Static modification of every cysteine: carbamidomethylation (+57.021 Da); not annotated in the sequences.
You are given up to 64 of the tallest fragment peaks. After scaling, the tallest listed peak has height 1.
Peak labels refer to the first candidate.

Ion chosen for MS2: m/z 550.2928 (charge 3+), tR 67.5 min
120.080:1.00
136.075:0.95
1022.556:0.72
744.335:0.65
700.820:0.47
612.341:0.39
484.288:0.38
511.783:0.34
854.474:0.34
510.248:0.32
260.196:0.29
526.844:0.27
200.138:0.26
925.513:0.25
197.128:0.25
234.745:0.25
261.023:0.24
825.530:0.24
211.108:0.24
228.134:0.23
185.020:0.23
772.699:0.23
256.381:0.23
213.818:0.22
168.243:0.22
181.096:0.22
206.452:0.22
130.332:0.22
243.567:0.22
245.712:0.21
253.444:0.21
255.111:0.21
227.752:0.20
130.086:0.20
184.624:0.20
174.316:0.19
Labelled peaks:
260.20 → y2 +LK
484.29 → y4 +SH
612.34 → y5 +Q
854.47 → y7 +EI
925.51 → y8 +A
1022.56 → y9 +P
511.78 → y9(2+)
130.09 → y1-NH3
Potential peptides:
1. DGNLVQPAEIQSHLK	very likely, 90%
Modifications: none | Chemical formula: C71H117N21O24 | Calculated mass: 1647.8580 Da | Share of listed intensity explained: 25% | Bond coverage: 6 of 14 | Source protein: Carnitine O-palmitoyltransferase 2, mitochondrial (CPT2, A0A671UYL3) | Residues: 270-284 | Taxon: Sparus aurata | Measured neutral mass: 1647.857 Da | Order not shown by the fragments: D1-Q6, E9-I10, S12-H13, L14-K15

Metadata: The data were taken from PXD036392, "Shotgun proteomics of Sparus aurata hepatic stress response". Sample organism: Sparus aurata. Enzyme: trypsin. The mass spectrometer used for acquisition was Q Exactive.